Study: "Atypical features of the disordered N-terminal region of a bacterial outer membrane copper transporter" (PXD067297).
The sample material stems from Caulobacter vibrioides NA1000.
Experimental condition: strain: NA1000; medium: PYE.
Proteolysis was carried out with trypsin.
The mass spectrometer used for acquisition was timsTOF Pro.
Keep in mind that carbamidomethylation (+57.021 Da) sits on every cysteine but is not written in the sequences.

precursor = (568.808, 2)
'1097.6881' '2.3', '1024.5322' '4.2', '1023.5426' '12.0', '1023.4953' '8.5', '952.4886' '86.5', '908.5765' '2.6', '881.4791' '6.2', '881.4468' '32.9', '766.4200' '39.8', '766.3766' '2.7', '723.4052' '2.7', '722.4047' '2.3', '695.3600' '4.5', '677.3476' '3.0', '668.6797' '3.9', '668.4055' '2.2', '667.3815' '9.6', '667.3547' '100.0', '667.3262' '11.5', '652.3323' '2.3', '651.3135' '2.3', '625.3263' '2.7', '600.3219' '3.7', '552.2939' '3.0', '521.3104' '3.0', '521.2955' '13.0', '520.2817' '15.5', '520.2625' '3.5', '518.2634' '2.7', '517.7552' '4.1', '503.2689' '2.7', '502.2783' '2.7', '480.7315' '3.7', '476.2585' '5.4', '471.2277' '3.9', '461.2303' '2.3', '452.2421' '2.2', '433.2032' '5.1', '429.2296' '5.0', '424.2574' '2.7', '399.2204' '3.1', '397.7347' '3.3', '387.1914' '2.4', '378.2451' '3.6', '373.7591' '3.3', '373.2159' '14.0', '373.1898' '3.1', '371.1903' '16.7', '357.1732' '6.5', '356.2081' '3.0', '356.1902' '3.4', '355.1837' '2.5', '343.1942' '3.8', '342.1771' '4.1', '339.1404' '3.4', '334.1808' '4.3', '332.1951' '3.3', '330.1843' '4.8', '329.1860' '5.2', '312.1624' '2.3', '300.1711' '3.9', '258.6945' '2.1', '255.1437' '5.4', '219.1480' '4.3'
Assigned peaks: y3 at 373.22; y4 at 520.28; y5 at 667.35; y5++ at 334.18; y6 at 766.42; y7 at 881.45; y8 at 952.49; b4 at 371.19; y2-NH3 at 255.14; y3-NH3 at 356.19; y4-H2O at 502.28; y4-NH3 at 503.27; b5-H2O at 452.24; a4 at 343.19; internal-AADV at 357.17; internal-ADVF at 433.20
Proposed peptide: LAADVFFTPR
Assignment confidence: firm
PTMs: none
Elemental formula: C54H81N13O14
Calculated mass: 1135.6026 Da
Share of listed intensity explained: 63%
Source protein: ABC transporter ATP-binding protein (CCNA_00188, A0A0H3C4N4)
Position in protein: 95-104
Species: Caulobacter vibrioides
Cleavage: one end was not made by the enzyme